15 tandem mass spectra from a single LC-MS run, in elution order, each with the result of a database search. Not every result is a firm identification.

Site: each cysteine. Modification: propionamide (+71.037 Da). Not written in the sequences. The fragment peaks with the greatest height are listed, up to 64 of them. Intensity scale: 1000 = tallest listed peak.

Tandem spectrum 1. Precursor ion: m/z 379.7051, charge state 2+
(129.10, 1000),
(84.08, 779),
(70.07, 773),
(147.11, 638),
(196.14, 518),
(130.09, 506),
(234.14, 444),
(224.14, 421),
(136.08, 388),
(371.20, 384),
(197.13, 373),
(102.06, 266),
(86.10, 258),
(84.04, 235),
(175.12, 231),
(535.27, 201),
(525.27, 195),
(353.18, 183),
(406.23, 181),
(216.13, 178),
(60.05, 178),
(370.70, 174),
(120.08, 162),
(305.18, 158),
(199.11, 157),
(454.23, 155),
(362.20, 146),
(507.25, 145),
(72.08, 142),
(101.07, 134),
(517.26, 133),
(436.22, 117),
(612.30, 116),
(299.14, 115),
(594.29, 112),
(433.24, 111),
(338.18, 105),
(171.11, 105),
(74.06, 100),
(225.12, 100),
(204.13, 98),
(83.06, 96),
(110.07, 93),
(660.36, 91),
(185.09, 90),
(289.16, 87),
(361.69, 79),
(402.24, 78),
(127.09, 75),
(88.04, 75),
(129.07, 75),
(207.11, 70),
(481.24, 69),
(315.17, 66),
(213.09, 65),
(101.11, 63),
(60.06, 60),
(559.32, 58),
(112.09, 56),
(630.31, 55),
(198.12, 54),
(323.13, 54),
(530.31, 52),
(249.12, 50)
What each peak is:
* 147.11 = y1 +K
* 234.14 = y2 +S
* 305.18 = y3 +A
* 406.23 = y4 +T
* 517.26 = y5 +E[-18.0106]
* 353.18 = b3 +QLE[-18.0106]
* 454.23 = b4 +T
* 525.27 = b5 +A
* 612.30 = b6 +S
* 129.10 = y1-H2O
* 130.09 = y1-NH3
* 216.13 = y2-H2O
* 224.14 = b2-H2O
* 225.12 = b2-NH3
* 436.22 = b4-H2O
* 507.25 = b5-H2O
* 594.29 = b6-H2O
* 101.07 = a1
* 370.70 = precursor-H2O++
* 60.05 = imm(S)
* 74.06 = imm(T)
* 84.04 = imm(Q-NH3)
* 84.08 = imm(K-NH3)
* 86.10 = imm(L/I)
* 101.11 = imm(K)
Peptide candidates: {"QLE[-18.0106]TASK": "55%"}

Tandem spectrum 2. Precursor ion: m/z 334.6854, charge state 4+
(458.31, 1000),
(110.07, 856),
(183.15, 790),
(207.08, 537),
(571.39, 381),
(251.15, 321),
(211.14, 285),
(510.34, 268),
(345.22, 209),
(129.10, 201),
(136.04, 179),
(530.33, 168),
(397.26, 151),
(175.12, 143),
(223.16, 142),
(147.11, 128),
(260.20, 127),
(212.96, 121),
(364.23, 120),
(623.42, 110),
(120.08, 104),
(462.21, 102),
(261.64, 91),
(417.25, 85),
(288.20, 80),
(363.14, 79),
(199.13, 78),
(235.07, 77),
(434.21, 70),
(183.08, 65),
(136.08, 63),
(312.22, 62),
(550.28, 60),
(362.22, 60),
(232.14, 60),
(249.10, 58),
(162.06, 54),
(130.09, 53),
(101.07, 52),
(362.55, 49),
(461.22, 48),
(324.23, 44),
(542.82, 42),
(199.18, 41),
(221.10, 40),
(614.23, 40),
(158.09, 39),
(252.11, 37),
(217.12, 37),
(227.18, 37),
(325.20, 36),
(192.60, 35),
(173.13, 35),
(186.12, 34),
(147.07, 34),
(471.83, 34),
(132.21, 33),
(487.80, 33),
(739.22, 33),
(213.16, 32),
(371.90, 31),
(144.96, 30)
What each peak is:
* 147.11 = y1 +K
* 260.20 = y2 +L
* 397.26 = y3 +H
* 199.13 = y3++
* 510.34 = y4 +L
* 623.42 = y5 +L
* 312.22 = y5++
* 325.20 = y8+++ +HNV
* 235.07 = b2 +M[+31.9898]A
* 614.23 = b5 +QHN
* 129.10 = y1-H2O
* 130.09 = y1-NH3
* 542.82 = y9-NH3++
* 136.04 = a1
* 207.08 = a2
* 364.23 = internal-LLH
* 101.07 = imm(Q)
* 110.07 = imm(H)
Peptide candidates: {"M[+31.9898]AQHNVLLHLK": "85%"}

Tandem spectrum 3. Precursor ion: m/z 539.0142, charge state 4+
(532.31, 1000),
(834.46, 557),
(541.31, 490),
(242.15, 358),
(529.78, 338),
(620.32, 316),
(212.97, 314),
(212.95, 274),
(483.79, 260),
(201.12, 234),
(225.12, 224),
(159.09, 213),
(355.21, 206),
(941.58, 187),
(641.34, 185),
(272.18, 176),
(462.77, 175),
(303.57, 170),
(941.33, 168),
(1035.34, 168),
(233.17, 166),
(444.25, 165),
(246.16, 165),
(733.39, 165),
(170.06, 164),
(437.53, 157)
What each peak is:
* 246.16 = y2 +AR
* 444.25 = y4 +PT
* 541.31 = y5 +P
* 483.79 = y9++
* 532.31 = y10++ +P
* 355.21 = y10+++
* 272.18 = a2
* 159.09 = imm(W)
Peptide candidates: {"WLHCM[+15.9949]TDDPPTVKPPTAR as its M+1 isotope": "80%", "W[+15.9949]LHCMTDDPPTVKPPTAR as its M+1 isotope": "5%"}
The fragments leave the site open.

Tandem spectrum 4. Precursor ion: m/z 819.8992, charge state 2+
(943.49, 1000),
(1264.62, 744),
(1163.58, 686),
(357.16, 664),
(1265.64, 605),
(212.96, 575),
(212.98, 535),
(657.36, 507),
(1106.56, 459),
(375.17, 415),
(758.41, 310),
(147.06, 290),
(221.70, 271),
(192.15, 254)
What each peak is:
* 657.36 = y6
* 758.41 = y7 +T
* 943.49 = y9 +GQ
* 1106.56 = y10 +Y
* 1163.58 = y11 +G
* 1264.62 = y12 +T
* 375.17 = b3 +CSI
* 357.16 = b3-H2O
* 147.06 = a1
Peptide candidates: {"CSITGYGQTGPLSQR": "90%"}
Cleavage: one end was not made by the enzyme

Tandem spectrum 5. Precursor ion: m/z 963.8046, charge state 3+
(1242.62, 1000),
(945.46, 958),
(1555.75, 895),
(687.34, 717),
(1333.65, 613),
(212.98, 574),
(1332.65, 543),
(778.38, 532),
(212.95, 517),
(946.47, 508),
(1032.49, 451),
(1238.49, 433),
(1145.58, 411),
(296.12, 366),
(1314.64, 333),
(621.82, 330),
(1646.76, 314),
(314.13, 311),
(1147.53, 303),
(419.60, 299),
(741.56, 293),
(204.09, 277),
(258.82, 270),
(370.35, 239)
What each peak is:
* 945.46 = y9
* 1032.49 = y10 +S
* 1145.58 = y11 +L
* 1242.62 = y12 +P
* 621.82 = y12++
* 1555.75 = y15 +PSE
* 778.38 = y15++
* 687.34 = b7
* 296.12 = internal-PSE-H2O
* 314.13 = internal-PSE
Peptide candidates: {"RGSVDTAPSSSVSTPSEPLSPASSLGEER as its M+2 isotope": "60%"}

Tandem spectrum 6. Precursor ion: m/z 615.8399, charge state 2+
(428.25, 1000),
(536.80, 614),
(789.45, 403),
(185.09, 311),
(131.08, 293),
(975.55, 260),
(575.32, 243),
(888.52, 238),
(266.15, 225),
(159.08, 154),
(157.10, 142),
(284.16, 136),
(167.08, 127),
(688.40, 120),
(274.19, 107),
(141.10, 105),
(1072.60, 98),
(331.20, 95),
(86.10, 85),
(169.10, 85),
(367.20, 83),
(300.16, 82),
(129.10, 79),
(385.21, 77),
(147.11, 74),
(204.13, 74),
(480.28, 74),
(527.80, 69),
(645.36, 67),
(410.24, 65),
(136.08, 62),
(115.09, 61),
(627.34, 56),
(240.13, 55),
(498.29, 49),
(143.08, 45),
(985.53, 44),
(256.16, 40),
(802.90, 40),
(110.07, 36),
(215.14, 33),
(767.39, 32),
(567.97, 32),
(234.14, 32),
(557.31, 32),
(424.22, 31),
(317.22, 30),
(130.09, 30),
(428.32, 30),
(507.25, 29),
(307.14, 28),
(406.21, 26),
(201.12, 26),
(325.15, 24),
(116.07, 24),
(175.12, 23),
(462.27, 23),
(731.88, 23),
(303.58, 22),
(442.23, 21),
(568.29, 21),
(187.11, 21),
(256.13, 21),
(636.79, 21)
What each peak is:
* 147.11 = y1 +K
* 234.14 = y2 +S
* 331.20 = y3 +P
* 428.25 = y4 +P
* 575.32 = y5 +F
* 688.40 = y6 +L
* 789.45 = y7 +T
* 888.52 = y8 +V
* 975.55 = y9 +S
* 185.09 = b2 +SP
* 256.13 = b3 +A
* 442.23 = b5 +SV
* 129.10 = y1-H2O
* 130.09 = y1-NH3
* 410.24 = y4-H2O
* 557.31 = y5-H2O
* 167.08 = b2-H2O
* 325.15 = b4-H2O
* 424.22 = b5-H2O
* 157.10 = a2
* 131.08 = internal-AS-CO
* 141.10 = internal-PA-CO
* 159.08 = internal-AS
* 169.10 = internal-PA
* 187.11 = internal-SV
* 201.12 = internal-VT
* 215.14 = internal-TL
* 86.10 = imm(L/I)
Peptide candidates: {"SPASVTLFPPSK": "75%"}

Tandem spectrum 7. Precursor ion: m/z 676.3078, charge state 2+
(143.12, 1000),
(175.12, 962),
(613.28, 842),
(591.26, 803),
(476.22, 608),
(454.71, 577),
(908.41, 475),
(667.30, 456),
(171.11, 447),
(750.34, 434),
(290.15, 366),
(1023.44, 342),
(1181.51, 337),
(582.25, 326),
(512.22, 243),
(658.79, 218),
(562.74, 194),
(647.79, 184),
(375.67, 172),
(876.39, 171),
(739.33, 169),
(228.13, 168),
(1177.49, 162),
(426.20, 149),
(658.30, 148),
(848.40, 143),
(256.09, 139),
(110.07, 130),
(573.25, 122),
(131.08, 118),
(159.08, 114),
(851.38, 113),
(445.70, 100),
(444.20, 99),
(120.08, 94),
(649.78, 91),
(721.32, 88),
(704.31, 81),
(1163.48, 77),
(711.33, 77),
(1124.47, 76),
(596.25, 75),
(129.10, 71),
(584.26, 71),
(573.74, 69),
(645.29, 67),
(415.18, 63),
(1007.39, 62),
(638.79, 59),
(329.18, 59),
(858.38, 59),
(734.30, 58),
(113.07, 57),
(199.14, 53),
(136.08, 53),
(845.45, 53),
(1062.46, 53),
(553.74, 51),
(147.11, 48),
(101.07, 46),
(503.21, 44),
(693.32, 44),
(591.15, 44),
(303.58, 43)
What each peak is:
* 175.12 = y1 +R
* 290.15 = y2 +D
* 476.22 = y3 +W
* 613.28 = y4 +H
* 750.34 = y5 +H
* 851.38 = y6 +T
* 426.20 = y6++
* 908.41 = y7 +G
* 454.71 = y7++
* 1023.44 = y8 +D
* 512.22 = y8++
* 1124.47 = y9 +T
* 562.74 = y9++
* 1181.51 = y10 +G
* 591.26 = y10++
* 647.79 = y11++ +L
* 171.11 = b2 +GL
* 228.13 = b3 +G
* 329.18 = b4 +T
* 444.20 = b5 +D
* 739.33 = b8 +GTH
* 876.39 = b9 +H
* 1062.46 = b10 +W
* 1177.49 = b11 +D
* 596.25 = y4-NH3
* 445.70 = y7-H2O++
* 503.21 = y8-H2O++
* 553.74 = y9-H2O++
* 1163.48 = y10-H2O
* 582.25 = y10-H2O++
* 638.79 = y11-H2O++
* 584.26 = b7-H2O
* 721.32 = b8-H2O
* 858.38 = b9-H2O
* 143.12 = a2
* 848.40 = a9
* 667.30 = precursor-H2O++
* 131.08 = internal-GT-CO
* 159.08 = internal-GT
* 110.07 = imm(H)
Peptide candidates: {"GLGTDGTHHWDR": "99%"}
Cleavage: one end was not made by the enzyme

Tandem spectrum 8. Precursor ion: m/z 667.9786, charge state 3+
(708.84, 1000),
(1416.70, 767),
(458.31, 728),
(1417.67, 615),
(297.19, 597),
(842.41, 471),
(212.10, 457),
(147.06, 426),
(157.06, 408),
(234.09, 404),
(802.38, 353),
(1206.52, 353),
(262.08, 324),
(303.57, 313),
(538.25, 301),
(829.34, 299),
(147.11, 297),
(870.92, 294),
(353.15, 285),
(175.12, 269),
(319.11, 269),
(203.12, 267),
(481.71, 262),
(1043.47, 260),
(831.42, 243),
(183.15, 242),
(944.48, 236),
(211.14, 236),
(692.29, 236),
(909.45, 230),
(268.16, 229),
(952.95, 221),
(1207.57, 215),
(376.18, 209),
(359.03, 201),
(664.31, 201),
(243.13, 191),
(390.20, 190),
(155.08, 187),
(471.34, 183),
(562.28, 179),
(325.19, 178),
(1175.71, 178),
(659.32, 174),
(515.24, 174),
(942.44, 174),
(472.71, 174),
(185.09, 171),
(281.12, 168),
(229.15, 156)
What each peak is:
* 147.11 = y1 +K
* 376.18 = y3 +ND
* 692.29 = y6 +NSN[+0.9840]
* 829.34 = y7 +H
* 942.44 = y8 +L
* 1043.47 = y9 +T
* 1206.52 = y10 +Y
* 1416.70 = y12 +PL
* 708.84 = y12++
* 842.41 = y15++ +PGL
* 262.08 = b2 +CS
* 319.11 = b3 +G
* 870.92 = b16++
* 147.06 = a1
* 234.09 = a2
* 212.10 = internal-GPG
* 268.16 = internal-PGL
* 325.19 = internal-GPGL
Peptide candidates: {"CSGPGLPLYTLHNSN[+0.9840]NDK": "55%", "CSGPGLPLYTLHN[+0.9840]SNNDK": "35%"}
The fragments leave the site open.

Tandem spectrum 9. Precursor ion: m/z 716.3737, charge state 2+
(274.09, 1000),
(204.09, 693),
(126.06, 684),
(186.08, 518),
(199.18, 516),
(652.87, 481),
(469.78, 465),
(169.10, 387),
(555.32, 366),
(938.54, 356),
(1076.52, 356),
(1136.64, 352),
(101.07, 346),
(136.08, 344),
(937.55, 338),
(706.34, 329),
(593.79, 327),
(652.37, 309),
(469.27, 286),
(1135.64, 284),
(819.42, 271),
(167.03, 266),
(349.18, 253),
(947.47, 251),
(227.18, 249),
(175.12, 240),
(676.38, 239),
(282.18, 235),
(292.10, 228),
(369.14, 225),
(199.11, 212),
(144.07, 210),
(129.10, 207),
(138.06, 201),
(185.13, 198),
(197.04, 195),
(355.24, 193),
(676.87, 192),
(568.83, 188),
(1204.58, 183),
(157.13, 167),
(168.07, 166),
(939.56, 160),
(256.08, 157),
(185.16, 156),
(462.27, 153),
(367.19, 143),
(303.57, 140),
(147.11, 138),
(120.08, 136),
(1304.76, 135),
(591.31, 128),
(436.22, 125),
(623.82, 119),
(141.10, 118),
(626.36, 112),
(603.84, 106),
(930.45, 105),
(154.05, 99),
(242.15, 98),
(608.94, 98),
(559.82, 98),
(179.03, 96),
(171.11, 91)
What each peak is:
* 175.12 = y1 +R
* 349.18 = y3 +SS
* 462.27 = y4 +L
* 591.31 = y5 +E
* 706.34 = y6 +D
* 819.42 = y7 +L
* 947.47 = y8 +Q
* 1076.52 = y9 +E
* 1204.58 = y10 +Q
* 227.18 = b2 +LL
* 355.24 = b3 +Q
* 930.45 = y8-NH3
* 593.79 = y10-H2O++
* 199.18 = a2
* 101.07 = imm(Q)
Peptide candidates: {"LLQEQLDELSSR as its M+1 isotope": "90%"}

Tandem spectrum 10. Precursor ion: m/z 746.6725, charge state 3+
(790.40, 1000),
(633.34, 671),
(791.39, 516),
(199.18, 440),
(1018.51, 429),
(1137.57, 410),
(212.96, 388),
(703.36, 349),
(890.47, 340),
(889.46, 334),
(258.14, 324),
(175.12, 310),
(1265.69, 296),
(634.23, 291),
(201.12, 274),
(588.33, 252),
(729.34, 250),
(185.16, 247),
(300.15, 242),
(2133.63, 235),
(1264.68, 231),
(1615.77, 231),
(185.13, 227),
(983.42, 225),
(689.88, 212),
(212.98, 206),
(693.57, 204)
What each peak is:
* 588.33 = y5
* 703.36 = y6 +D
* 790.40 = y7 +S
* 889.46 = y8 +V
* 1018.51 = y9 +E
* 634.23 = b6
* 258.14 = y2-NH3
* 300.15 = internal-GLE
* 890.47 = y8 13C
Peptide candidates: {"SSDSEQGLEDAVEVSDEALQK as its M+2 isotope": "85%"}

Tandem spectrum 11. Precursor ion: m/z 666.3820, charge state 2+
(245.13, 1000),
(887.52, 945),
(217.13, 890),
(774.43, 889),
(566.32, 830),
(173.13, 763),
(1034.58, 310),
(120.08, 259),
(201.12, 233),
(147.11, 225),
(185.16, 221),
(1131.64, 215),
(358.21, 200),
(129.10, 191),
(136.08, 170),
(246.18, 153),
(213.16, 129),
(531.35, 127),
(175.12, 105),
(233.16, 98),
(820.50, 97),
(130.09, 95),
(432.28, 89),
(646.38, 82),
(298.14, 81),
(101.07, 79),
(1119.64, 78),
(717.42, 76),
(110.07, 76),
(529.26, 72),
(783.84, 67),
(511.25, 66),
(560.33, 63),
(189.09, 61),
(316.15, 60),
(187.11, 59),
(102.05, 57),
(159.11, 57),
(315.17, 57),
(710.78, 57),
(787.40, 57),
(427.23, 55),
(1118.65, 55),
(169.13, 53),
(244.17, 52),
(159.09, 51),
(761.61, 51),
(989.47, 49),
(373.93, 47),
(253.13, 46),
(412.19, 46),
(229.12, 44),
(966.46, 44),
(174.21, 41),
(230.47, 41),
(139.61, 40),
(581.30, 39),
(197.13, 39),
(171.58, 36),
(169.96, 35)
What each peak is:
* 147.11 = y1 +K
* 246.18 = y2 +V
* 432.28 = y4 +SV
* 531.35 = y5 +V
* 646.38 = y6 +D
* 717.42 = y7 +A
* 774.43 = y8 +G
* 887.52 = y9 +L
* 1034.58 = y10 +F
* 1131.64 = y11 +P
* 566.32 = y11++
* 201.12 = b2 +SI
* 129.10 = y1-H2O
* 130.09 = y1-NH3
* 427.23 = b4-H2O
* 173.13 = a2
* 159.11 = internal-VS-CO
* 187.11 = internal-VS
* 217.13 = internal-PF-CO
* 245.13 = internal-PF
* 358.21 = internal-IPF
* 120.08 = imm(F)
Peptide candidates: {"SIPFLGADVSVVK": "99%"}
Cleavage: one end was not made by the enzyme

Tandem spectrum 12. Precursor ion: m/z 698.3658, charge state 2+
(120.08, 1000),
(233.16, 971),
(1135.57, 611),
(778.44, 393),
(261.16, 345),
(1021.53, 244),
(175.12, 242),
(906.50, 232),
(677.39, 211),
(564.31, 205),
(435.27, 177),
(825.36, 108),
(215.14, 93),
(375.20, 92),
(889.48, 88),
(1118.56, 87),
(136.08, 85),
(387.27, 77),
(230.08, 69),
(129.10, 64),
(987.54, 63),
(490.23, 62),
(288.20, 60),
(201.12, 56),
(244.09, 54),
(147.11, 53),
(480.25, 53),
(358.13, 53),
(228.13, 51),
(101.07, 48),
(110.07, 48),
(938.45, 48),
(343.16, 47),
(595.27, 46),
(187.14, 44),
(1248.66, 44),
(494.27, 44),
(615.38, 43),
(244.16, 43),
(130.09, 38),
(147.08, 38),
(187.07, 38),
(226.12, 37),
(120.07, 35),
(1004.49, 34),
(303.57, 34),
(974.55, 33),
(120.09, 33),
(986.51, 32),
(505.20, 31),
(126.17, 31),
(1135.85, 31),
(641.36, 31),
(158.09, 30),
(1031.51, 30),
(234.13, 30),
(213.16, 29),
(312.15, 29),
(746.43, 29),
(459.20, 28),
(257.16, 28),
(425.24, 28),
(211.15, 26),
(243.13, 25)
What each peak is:
* 175.12 = y1 +R
* 288.20 = y2 +L
* 435.27 = y3 +F
* 564.31 = y4 +E
* 677.39 = y5 +L
* 778.44 = y6 +T
* 906.50 = y7 +Q
* 1021.53 = y8 +D
* 1135.57 = y9 +N
* 1248.66 = y10 +L
* 261.16 = b2 +FL
* 375.20 = b3 +N
* 490.23 = b4 +D
* 158.09 = y1-NH3
* 889.48 = y7-NH3
* 1118.56 = y9-NH3
* 233.16 = a2
* 187.14 = internal-TL-CO
* 215.14 = internal-TL
* 228.13 = internal-LN
* 230.08 = internal-ND
* 243.13 = internal-LE
* 244.09 = internal-DQ
* 343.16 = internal-LND
* 358.13 = internal-NDQ
* 101.07 = imm(Q)
* 120.08 = imm(F)
Peptide candidates: {"FLNDQTLEFLR": "99%"}
Cleavage: one end was not made by the enzyme

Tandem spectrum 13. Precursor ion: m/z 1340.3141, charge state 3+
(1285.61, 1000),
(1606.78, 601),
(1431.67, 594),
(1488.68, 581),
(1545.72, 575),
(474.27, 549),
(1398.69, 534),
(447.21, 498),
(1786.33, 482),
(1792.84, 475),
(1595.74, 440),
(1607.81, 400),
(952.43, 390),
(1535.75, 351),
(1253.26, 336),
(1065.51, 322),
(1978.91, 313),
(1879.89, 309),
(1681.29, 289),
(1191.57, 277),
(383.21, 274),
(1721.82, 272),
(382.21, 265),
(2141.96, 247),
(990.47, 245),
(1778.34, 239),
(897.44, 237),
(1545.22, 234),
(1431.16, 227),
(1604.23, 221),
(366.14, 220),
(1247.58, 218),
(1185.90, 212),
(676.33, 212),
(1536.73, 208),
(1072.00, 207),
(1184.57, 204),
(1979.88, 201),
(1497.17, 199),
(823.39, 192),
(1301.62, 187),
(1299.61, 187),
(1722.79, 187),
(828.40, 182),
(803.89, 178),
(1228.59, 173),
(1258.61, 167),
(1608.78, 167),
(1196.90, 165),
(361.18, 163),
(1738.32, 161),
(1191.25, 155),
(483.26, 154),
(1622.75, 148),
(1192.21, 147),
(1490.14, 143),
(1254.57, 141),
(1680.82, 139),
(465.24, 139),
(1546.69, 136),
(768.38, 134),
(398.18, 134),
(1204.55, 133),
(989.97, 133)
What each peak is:
* 361.18 = y3 +EGR
* 474.27 = y4 +L
* 676.33 = y6 +SD
* 823.39 = y7 +F
* 952.43 = y8 +E
* 1065.51 = y9 +I
* 1228.59 = y10 +Y
* 1285.61 = y11 +G
* 1398.69 = y12 +L
* 1535.75 = y13 +H
* 768.38 = y13++
* 1606.78 = y14 +A
* 803.89 = y14++
* 1721.82 = y15 +D
* 1792.84 = y16 +A
* 1978.91 = y17 +W
* 989.97 = y17++
* 2141.96 = y18 +Y
* 1184.57 = y20++ +LL
* 1431.16 = y24++
* 1488.68 = y25++ +D
* 1545.22 = y26++ +I
* 1595.74 = y27++ +T
* 1680.82 = y29++ +GL
* 1786.33 = y31++ +PN
* 1253.26 = y32+++ +W
* 447.21 = b3 +IM[+15.9949]W
* 828.40 = b7
* 1536.73 = y26-NH3++
* 383.21 = b3-CH4SO
* 1301.62 = b22-H2O++
* 382.21 = internal-PNGL
* 398.18 = internal-WPN
* 990.47 = y17++ 13C
* 1431.67 = y24++ 13C
* 1545.72 = y26++ 13C
Peptide candidates: {"IM[+15.9949]WPNGLTIDYTNDLLYWADAHLGYIEFSDLEGR as its M+1 isotope": "80%", "IMW[+15.9949]PNGLTIDYTNDLLYWADAHLGYIEFSDLEGR as its M+1 isotope": "15%"}
The fragments leave the site open.

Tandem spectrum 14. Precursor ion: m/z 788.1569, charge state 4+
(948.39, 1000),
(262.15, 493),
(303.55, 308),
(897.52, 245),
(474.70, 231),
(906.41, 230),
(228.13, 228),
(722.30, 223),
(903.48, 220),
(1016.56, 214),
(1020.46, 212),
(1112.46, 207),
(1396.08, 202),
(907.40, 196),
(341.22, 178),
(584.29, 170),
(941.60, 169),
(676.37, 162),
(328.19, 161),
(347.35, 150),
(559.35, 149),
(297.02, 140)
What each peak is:
* 262.15 = y2 +SR
* 722.30 = y6
* 948.39 = y8 +PE
* 474.70 = y8++
* 906.41 = y15++
* 1020.46 = y17++ +DI
* 897.52 = b8
* 228.13 = internal-IN
* 328.19 = internal-VLD
* 341.22 = internal-IIN
Peptide candidates: {"QILCVGLVVLDIINVMDKYPEEDTDSR as its M+1 isotope": "60%"}

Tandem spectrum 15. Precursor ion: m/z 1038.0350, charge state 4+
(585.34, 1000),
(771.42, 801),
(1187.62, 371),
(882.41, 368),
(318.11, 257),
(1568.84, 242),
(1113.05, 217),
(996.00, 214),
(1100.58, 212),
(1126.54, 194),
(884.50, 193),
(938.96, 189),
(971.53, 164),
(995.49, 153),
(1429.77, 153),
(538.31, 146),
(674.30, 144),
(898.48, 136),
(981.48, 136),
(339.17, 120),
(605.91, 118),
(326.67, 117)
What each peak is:
* 585.34 = y5
* 771.42 = y6 +W
* 884.50 = y7 +L
* 971.53 = y8 +S
* 1100.58 = y9 +E
* 1187.62 = y10 +S
* 898.48 = b7
* 882.41 = b15++
* 938.96 = b16++ +I
* 995.49 = b17++ +I
* 996.00 = b17++ 13C
Peptide candidates: {"HHPLNWLMYSINGAEIIFNPSATIGALSESLWPIEAR as its M+1 isotope": "75%", "HHPLNWLMYSINGAEIIFN[+0.9840]PSATIGALSESLWPIEAR": "5%", "HHPLNWLMYSIN[+0.9840]GAEIIFNPSATIGALSESLWPIEAR": "5%"}
The 1 Da shift has two readings: isotope or deamidation.

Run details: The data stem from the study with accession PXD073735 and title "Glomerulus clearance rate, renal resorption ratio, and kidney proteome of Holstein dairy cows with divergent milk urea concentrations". The sample was prepared from Bos taurus. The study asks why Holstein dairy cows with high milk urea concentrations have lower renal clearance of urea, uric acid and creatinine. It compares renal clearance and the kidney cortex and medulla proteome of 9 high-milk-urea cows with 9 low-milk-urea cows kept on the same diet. Experimental condition: strain: German Holstein; material: kidney cortex and medulla; medium: total mixed ration, 15% crude protein. The proteins were cleaved with trypsin. The instrument was Q Exactive HF.